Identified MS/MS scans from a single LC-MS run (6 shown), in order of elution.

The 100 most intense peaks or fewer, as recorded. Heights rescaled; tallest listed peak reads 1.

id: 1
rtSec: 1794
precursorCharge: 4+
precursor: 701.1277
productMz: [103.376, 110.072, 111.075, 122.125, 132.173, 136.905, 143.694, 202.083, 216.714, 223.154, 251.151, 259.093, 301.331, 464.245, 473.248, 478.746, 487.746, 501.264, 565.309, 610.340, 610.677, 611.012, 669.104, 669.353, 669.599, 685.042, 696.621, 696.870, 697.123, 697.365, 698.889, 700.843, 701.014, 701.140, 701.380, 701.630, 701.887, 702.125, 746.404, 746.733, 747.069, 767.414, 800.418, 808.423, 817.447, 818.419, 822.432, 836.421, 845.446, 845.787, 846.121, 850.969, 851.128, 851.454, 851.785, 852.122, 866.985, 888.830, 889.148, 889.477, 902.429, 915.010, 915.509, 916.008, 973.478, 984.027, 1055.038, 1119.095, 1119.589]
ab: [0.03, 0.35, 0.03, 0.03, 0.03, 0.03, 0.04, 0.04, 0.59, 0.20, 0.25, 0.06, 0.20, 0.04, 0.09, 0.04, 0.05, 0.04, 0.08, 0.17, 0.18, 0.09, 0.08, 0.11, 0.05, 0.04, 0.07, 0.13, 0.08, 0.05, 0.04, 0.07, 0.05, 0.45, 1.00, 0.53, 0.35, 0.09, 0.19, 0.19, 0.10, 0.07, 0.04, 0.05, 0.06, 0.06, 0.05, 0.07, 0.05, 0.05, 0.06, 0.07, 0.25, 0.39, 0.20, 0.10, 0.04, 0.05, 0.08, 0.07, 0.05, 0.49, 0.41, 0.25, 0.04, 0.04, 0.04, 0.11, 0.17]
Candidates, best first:
1. HLSNLPSSHPVVHQQPARSEVPRTK (probable)
Modified residues: none | Theoretical neutral mass: 2800.4845 Da | Mass error: -1.0 ppm | Protein's organism: Mus musculus | Neutral mass: 2800.482 Da
Fragment assignments: 698.889 = y12^2, 915.010 = y16^2, 610.340 = y16^3, 685.042 = y18^3, 1119.095 = y20^2, 746.404 = y20^3, 851.128 = y23^3, 888.830 = y24^3, 251.151 = b2, 565.309 = b5, 836.421 = b8, 973.478 = b9, 767.414 = b14^2, 808.423 = y14-NH3^2, 818.419 = b8-H2O, 822.432 = b15-H2O^2, 223.154 = a2, 696.621 = parent-H2O^4, 696.870 = parent-NH3^4, 202.083 = internal-SN, 110.072 = immonium H, 111.075 = immonium H 13C, 610.677 = y16^3 13C, 611.012 = y16^3 13C2, 697.123 = parent-NH3^4 13C, 746.733 = y20^3 13C, 747.069 = y20^3 13C2, 915.509 = y16^2 13C, 916.008 = y16^2 13C2, 1119.589 = y20^2 13C

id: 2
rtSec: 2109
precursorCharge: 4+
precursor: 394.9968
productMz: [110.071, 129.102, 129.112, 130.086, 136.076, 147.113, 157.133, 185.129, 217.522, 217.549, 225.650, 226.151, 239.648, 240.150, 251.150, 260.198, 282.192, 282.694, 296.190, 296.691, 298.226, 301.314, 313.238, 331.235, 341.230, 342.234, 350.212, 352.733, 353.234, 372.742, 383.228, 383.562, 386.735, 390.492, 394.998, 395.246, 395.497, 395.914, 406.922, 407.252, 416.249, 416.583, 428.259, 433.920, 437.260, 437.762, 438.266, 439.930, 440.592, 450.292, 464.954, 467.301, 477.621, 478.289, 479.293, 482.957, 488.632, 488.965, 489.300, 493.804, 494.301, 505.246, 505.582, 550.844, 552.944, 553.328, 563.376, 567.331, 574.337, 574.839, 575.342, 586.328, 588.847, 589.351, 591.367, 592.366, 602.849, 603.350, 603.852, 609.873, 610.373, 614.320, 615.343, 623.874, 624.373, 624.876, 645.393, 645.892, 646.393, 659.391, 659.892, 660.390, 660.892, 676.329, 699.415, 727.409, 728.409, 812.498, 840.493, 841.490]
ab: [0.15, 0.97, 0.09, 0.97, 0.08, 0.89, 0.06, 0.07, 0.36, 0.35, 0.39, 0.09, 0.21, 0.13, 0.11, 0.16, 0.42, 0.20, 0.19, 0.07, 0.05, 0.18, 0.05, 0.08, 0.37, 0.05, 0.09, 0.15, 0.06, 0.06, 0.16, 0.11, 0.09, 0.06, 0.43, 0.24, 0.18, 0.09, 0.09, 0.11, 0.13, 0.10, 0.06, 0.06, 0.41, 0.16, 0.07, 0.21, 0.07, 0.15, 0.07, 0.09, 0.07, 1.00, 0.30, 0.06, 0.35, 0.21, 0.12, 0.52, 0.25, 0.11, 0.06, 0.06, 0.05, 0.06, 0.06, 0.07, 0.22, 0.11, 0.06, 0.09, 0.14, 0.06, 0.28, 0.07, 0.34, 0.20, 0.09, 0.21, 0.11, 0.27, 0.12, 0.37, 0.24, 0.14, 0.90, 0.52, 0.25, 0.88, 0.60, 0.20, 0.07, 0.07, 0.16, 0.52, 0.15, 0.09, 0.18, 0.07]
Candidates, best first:
1. LARHILTGREVAIK (secure)
Modified residues: none | Theoretical neutral mass: 1575.9573 Da | Mass error: +0.5 ppm | Neutral mass: 1575.958 Da
Fragment assignments: 147.113 = y1, 260.198 = y2, 331.235 = y3, 386.735 = y7^2, 437.260 = y8^2, 493.804 = y9^2, 464.954 = y12^3, 488.632 = y13^3, 185.129 = b2, 341.230 = b3, 478.289 = b4, 239.648 = b4^2, 591.367 = b5, 296.190 = b5^2, 352.733 = b6^2, 574.337 = b10^2, 383.228 = b10^3, 623.874 = b11^2, 416.249 = b11^3, 659.391 = b12^2, 439.930 = b12^3, 477.621 = b13^3, 129.102 = y1-H2O, 130.086 = y1-NH3, 428.259 = y8-H2O^2, 609.873 = y11-H2O^2, 157.133 = a2, 313.238 = a3, 450.292 = a4, 563.376 = a5, 390.492 = parent-H2O^4, 394.998 = parent^4, 251.150 = internal-HI, 407.252 = internal-RHI, 110.071 = immonium H, 129.112 = immonium R, 240.150 = b4^2 13C, 296.691 = b5^2 13C, 342.234 = b3 13C, 353.234 = b6^2 13C, 383.562 = b10^3 13C, 395.246 = parent^4 13C, 395.497 = parent^4 13C2, 416.583 = b11^3 13C, 437.762 = y8^2 13C, 438.266 = y8^2 13C2, 479.293 = b4 13C, 488.965 = y13^3 13C, 489.300 = y13^3 13C2, 494.301 = y9^2 13C, 574.839 = b10^2 13C, 575.342 = b10^2 13C2, 592.366 = b5 13C, 610.373 = y11-H2O^2 13C, 624.373 = b11^2 13C, 624.876 = b11^2 13C2, 659.892 = b12^2 13C, 660.390 = b12^2 13C2, 660.892 = b12^2 13C3

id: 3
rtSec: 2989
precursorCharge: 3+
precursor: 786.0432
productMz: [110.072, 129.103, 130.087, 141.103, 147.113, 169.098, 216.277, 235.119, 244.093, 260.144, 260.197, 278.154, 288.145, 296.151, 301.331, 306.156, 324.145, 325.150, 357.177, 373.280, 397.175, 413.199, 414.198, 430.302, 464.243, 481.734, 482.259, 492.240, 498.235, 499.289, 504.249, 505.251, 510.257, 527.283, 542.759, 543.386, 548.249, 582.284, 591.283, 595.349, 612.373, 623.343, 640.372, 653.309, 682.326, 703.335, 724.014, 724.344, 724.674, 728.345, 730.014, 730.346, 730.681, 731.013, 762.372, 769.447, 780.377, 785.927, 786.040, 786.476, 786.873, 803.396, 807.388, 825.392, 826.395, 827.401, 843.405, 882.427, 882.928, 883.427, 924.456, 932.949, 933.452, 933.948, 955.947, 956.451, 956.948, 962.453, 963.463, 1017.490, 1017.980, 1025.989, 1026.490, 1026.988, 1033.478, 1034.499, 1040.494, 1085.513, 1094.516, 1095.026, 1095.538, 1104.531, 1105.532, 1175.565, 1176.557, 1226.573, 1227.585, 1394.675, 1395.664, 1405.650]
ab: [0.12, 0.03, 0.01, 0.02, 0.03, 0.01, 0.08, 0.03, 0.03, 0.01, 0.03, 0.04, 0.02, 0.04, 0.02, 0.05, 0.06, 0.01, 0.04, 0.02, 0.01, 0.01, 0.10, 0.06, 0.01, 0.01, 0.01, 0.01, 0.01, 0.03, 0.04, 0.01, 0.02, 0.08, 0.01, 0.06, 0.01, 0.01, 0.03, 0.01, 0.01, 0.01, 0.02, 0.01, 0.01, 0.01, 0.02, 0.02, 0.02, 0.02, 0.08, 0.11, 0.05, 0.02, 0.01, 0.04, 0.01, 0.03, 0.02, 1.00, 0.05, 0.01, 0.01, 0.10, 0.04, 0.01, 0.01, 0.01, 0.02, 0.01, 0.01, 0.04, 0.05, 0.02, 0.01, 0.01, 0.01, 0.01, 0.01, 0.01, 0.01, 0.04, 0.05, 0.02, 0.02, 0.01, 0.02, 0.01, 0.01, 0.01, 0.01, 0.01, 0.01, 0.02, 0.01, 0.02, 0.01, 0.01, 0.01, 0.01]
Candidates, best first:
1. APHWTSASLTEAAAHPHSPEMK (secure)
Modified residues: none | Theoretical neutral mass: 2355.1066 Da | Mass error: +0.5 ppm | Protein's organism: Mus musculus | Neutral mass: 2355.108 Da
Fragment assignments: 147.113 = y1, 278.154 = y2, 504.249 = y4, 591.283 = y5, 728.345 = y6, 825.392 = y7, 413.199 = y7^2, 962.453 = y8, 481.734 = y8^2, 1033.478 = y9, 1104.531 = y10, 1175.565 = y11, 1405.650 = y13, 703.335 = y13^2, 803.396 = y15^2, 882.427 = y17^2, 932.949 = y18^2, 1025.989 = y19^2, 1094.516 = y20^2, 730.014 = y20^3, 169.098 = b2, 306.156 = b3, 492.240 = b4, 1394.675 = b14, 129.103 = y1-H2O, 130.087 = y1-NH3, 260.144 = y2-H2O, 807.388 = y7-H2O, 1017.490 = y19-NH3^2, 1085.513 = y20-H2O^2, 288.145 = b3-H2O, 1034.499 = b10-H2O, 582.284 = b11-H2O^2, 653.309 = b13-H2O^2, 141.103 = a2, 464.243 = a4, 780.377 = parent-NH3^3, 786.040 = parent^3, 235.119 = internal-PH, 296.151 = internal-HW-CO, 324.145 = internal-HW, 548.249 = internal-PHSPE, 110.072 = immonium H, 325.150 = internal-HW 13C, 505.251 = y4 13C, 730.346 = y20^3 13C, 730.681 = y20^3 13C2, 731.013 = y20^3 13C3, 826.395 = y7 13C, 827.401 = y7 13C2, 882.928 = y17^2 13C, 883.427 = y17^2 13C2, 933.452 = y18^2 13C, 933.948 = y18^2 13C2, 963.463 = y8 13C, 1026.490 = y19^2 13C, 1026.988 = y19^2 13C2, 1095.026 = y20^2 13C, 1105.532 = y10 13C

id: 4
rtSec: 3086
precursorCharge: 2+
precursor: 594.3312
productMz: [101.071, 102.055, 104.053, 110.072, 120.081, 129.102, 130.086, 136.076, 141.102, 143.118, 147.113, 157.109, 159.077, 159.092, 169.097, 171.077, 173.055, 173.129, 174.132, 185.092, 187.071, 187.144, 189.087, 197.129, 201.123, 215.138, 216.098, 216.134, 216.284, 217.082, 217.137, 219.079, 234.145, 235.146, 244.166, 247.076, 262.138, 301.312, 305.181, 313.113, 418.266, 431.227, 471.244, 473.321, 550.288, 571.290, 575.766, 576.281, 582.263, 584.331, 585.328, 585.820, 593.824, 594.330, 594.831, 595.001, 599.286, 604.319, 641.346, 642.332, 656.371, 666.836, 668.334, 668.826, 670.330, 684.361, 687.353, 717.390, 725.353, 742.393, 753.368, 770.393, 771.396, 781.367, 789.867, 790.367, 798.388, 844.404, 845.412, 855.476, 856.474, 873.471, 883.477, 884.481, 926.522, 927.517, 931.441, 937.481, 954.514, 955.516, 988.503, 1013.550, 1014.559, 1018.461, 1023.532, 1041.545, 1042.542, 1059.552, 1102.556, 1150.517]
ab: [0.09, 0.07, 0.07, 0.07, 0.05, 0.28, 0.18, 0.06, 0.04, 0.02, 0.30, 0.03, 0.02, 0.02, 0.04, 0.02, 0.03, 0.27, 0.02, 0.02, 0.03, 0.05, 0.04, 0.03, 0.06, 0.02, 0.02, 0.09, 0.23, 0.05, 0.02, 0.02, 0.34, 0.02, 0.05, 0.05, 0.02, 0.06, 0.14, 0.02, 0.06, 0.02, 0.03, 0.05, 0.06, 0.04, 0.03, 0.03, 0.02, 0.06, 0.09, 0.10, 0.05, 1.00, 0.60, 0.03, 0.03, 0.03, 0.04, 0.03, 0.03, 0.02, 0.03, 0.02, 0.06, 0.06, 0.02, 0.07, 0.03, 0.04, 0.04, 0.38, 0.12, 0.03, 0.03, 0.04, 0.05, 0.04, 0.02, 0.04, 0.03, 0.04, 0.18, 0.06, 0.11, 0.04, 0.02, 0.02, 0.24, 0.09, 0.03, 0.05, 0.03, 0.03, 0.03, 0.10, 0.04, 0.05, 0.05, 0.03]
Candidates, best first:
1. RWQIGEIASK (secure)
Modified residues: none | Theoretical neutral mass: 1186.6459 Da | Mass error: +1.7 ppm | Protein's organism: Mus musculus | Neutral mass: 1186.648 Da
Fragment assignments: 147.113 = y1, 234.145 = y2, 305.181 = y3, 418.266 = y4, 471.244 = b3, 584.331 = b4, 641.346 = b5, 770.393 = b6, 883.477 = b7, 954.514 = b8, 1041.545 = b9, 129.102 = y1-H2O, 130.086 = y1-NH3, 216.134 = y2-H2O, 753.368 = b6-NH3, 937.481 = b8-NH3, 1023.532 = b9-H2O, 742.393 = a6, 855.476 = a7, 926.522 = a8, 1013.550 = a9, 585.328 = parent-H2O^2, 585.820 = parent-NH3^2, 594.330 = parent^2, 159.077 = internal-AS, 187.071 = internal-GE, 101.071 = immonium Q, 102.055 = immonium E, 159.092 = immonium W, 217.137 = y2-H2O 13C, 235.146 = y2 13C, 594.831 = parent^2 13C, 771.396 = b6 13C, 856.474 = a7 13C, 884.481 = b7 13C, 927.517 = a8 13C, 955.516 = b8 13C, 1014.559 = a9 13C, 1042.542 = b9 13C
Looks chimeric with: NQREAAQMDMVNDGVEDLRGK (4+, m/z 594.78): 473.321 = y4, 599.286 = b5, 670.330 = b6, 717.390 = y6, 798.388 = b7, 873.471 = y8, 988.503 = y9

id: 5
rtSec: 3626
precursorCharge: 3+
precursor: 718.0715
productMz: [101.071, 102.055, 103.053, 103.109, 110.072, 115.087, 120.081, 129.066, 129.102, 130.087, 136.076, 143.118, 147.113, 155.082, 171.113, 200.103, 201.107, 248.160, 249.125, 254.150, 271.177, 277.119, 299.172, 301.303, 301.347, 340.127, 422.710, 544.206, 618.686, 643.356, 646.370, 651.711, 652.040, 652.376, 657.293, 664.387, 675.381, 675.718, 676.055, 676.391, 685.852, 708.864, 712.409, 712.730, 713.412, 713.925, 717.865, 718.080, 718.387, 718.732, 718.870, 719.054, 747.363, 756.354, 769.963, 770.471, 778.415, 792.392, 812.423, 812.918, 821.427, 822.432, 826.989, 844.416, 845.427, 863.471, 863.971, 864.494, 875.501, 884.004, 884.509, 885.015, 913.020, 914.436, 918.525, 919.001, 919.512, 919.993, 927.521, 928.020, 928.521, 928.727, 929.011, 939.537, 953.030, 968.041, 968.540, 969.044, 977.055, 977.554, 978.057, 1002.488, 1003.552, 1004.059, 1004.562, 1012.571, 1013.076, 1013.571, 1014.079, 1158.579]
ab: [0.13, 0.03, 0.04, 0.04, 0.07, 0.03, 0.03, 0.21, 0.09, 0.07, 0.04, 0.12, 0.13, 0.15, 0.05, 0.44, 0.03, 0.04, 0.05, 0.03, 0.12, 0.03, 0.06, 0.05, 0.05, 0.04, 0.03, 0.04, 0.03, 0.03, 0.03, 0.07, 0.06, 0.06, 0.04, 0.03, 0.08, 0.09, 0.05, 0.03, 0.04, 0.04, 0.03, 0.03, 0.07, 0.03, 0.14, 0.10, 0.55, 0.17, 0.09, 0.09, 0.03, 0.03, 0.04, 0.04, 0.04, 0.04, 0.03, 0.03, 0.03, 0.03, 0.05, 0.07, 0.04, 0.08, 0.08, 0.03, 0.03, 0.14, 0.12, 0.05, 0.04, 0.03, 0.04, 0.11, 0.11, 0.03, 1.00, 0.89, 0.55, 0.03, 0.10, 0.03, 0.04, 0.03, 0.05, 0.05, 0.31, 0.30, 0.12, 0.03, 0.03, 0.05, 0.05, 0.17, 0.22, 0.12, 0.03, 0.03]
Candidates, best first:
1. GAAVSNNIVVRPSRSPLWTK (secure)
Modified residues: none | Theoretical neutral mass: 2151.1913 Da | Mass error: +0.7 ppm | Protein's organism: Mus musculus | Neutral mass: 2151.193 Da
Fragment assignments: 147.113 = y1, 248.160 = y2, 769.963 = y13^2, 826.989 = y14^2, 884.004 = y15^2, 927.521 = y16^2, 977.055 = y17^2, 1012.571 = y18^2, 675.381 = y18^3, 129.066 = b2, 200.103 = b3, 299.172 = b4, 953.030 = b18^2, 1003.552 = b19^2, 129.102 = y1-H2O, 130.087 = y1-NH3, 919.001 = y16-NH3^2, 968.041 = y17-H2O^2, 968.540 = y17-NH3^2, 1004.059 = y18-NH3^2, 101.071 = a2, 271.177 = a4, 143.118 = internal-AV-CO, 171.113 = internal-AV, 201.107 = b3 13C, 675.718 = y18^3 13C, 676.055 = y18^3 13C2, 676.391 = y18^3 13C3, 770.471 = y13^2 13C, 884.509 = y15^2 13C, 885.015 = y15^2 13C2, 928.020 = y16^2 13C, 928.521 = y16^2 13C2, 969.044 = y17-NH3^2 13C, 977.554 = y17^2 13C, 978.057 = y17^2 13C2, 1004.562 = y18-NH3^2 13C, 1013.076 = y18^2 13C, 1013.571 = y18^2 13C2, 1014.079 = y18^2 13C3

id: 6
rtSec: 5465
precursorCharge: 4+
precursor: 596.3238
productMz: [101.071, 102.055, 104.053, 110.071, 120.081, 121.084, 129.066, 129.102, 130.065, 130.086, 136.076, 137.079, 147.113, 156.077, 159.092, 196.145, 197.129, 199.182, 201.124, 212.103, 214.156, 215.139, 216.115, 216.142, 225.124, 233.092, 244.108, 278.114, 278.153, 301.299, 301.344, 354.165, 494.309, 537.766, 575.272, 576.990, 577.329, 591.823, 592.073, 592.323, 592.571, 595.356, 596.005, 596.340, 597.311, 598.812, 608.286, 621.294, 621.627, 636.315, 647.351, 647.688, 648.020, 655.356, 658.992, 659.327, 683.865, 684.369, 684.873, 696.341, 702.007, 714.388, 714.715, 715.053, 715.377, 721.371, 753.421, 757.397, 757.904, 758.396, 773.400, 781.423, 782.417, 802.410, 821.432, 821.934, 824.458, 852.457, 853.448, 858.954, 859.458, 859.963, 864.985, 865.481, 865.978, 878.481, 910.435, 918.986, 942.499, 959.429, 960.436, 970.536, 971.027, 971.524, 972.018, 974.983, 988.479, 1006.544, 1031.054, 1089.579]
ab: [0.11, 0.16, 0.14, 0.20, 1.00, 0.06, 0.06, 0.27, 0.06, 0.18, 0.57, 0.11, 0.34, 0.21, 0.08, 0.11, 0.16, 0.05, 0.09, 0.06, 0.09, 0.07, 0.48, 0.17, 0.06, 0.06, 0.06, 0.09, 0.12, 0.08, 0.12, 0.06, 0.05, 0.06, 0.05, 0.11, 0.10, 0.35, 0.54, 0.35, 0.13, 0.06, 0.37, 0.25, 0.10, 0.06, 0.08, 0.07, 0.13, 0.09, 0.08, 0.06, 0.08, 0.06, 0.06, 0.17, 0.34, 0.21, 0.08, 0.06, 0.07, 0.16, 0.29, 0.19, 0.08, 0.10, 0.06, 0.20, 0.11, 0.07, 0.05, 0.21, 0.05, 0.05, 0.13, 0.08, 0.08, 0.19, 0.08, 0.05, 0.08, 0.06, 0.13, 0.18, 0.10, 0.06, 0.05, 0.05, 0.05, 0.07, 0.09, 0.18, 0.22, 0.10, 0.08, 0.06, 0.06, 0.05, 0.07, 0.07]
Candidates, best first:
1. QILRTEGAFGLYRGLAPNFMK (secure)
Modified residues: none | Theoretical neutral mass: 2381.2678 Da | Mass error: -0.7 ppm | Protein's organism: Mus musculus | Neutral mass: 2381.266 Da
Fragment assignments: 147.113 = y1, 278.153 = y2, 636.315 = y5, 598.812 = y10^2, 655.356 = y11^2, 683.865 = y12^2, 757.397 = y13^2, 821.432 = y15^2, 714.388 = y19^3, 753.421 = b13^2, 129.102 = y1-H2O, 130.086 = y1-NH3, 225.124 = b2-NH3, 494.309 = b4-NH3, 781.423 = b7-NH3, 852.457 = b8-NH3, 773.400 = b14-NH3^2, 864.985 = b16-H2O^2, 865.481 = b16-NH3^2, 970.536 = b18-H2O^2, 101.071 = a1, 214.156 = a2, 591.823 = parent-H2O^4, 592.073 = parent-NH3^4, 129.066 = internal-GA, 212.103 = internal-PN, 102.055 = immonium E, 104.053 = immonium M, 120.081 = immonium F, 136.076 = immonium Y, 121.084 = immonium F 13C, 137.079 = immonium Y 13C, 592.323 = parent-NH3^4 13C, 592.571 = parent-NH3^4 13C2, 684.369 = y12^2 13C, 684.873 = y12^2 13C2, 757.904 = y13^2 13C, 821.934 = y15^2 13C, 865.978 = b16-NH3^2 13C

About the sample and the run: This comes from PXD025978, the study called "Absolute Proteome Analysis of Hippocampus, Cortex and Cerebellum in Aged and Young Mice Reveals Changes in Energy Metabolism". The sample comes from Mus musculus. Sample conditions: strain: C57BL/10J; extract: SDS lysate, MED FASP LysC and trypsin digest. The digesting enzyme was trypsin. The instrument in this experiment was Q Exactive HF; ions were fragmented by HCD.